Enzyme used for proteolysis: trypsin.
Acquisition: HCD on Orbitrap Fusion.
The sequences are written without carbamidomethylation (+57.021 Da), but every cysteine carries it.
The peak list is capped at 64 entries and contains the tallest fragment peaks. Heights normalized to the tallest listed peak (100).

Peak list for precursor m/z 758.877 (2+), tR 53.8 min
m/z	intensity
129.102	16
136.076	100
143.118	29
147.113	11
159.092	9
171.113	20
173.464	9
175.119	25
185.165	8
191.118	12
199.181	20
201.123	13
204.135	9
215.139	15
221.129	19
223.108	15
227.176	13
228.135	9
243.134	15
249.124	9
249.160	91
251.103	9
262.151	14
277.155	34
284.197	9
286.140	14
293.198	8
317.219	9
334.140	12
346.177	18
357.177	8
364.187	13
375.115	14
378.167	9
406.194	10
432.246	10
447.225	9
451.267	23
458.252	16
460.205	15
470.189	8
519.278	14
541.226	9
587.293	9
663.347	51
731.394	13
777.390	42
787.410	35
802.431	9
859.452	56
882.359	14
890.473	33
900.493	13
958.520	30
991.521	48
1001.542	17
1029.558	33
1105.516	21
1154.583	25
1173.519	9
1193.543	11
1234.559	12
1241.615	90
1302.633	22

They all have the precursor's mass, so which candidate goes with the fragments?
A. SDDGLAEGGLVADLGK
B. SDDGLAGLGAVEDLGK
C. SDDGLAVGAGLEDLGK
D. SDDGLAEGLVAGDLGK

Option C. Matched b and y ions stand at 7 for A, 8 for B, 10 for C and 7 for D.

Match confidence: 99%
Fragment matches: y1-H2O (129.102); y1 (147.113); y2 (204.135); y3 (317.219); b4 (375.115); y4 (432.246); b5-H2O (470.189); b6-H2O (541.226); y7 (731.394); y8 (802.431); y9 (859.452); y10 (958.520); y11 (1029.558)